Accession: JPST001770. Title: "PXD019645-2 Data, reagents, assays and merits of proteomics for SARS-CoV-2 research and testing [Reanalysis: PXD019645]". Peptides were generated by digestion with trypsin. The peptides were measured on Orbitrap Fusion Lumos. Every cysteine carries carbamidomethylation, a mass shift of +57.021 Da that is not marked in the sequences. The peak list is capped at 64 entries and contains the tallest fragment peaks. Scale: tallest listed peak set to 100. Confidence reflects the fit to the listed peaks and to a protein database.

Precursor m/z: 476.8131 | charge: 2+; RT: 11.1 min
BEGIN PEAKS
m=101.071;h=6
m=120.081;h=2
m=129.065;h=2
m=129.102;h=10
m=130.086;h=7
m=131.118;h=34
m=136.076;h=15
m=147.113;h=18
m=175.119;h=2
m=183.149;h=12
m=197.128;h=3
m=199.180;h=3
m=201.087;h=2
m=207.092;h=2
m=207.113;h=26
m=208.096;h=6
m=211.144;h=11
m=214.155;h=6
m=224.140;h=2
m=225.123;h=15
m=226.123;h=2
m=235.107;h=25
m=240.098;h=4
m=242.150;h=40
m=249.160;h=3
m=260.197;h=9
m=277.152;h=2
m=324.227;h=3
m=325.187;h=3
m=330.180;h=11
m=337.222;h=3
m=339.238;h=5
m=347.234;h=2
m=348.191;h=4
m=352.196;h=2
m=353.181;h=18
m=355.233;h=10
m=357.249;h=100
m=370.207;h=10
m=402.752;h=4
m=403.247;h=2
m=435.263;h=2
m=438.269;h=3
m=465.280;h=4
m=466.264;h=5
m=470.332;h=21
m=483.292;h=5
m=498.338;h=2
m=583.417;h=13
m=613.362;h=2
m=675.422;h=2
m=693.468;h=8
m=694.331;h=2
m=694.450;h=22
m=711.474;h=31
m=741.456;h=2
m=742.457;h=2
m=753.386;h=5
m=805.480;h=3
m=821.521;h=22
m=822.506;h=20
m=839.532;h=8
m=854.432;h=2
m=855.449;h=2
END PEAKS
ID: LQQLLPLK (high)
Modifications: none | Molecular formula: C45H81N11O11 | Intensity explained: 66% | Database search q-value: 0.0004 | Precursor neutral mass: 951.612 Da
Identified fragments: [(147.11, "y(1)"), (260.20, "y(2)"), (357.25, "y(3)"), (470.33, "y(4)"), (583.42, "y(5)"), (711.47, "y(6)"), (839.53, "y(7)"), (242.15, "b(2)"), (370.21, "b(3)"), (483.29, "b(4)"), (129.10, "y(1)-H2O"), (130.09, "y(1)-NH3"), (339.24, "y(3)-H2O"), (694.45, "y(6)-NH3"), (822.51, "y(7)-NH3"), (224.14, "b(2)-H2O"), (225.12, "b(2)-NH3"), (352.20, "b(3)-H2O"), (353.18, "b(3)-NH3"), (465.28, "b(4)-H2O"), (466.26, "b(4)-NH3"), (675.42, "b(6)-H2O"), (214.16, "a(2)"), (183.15, "int. LP-CO"), (211.14, "int. LP"), (324.23, "int. LLP"), (355.23, "int. QLL"), (101.07, "Imm-Q")]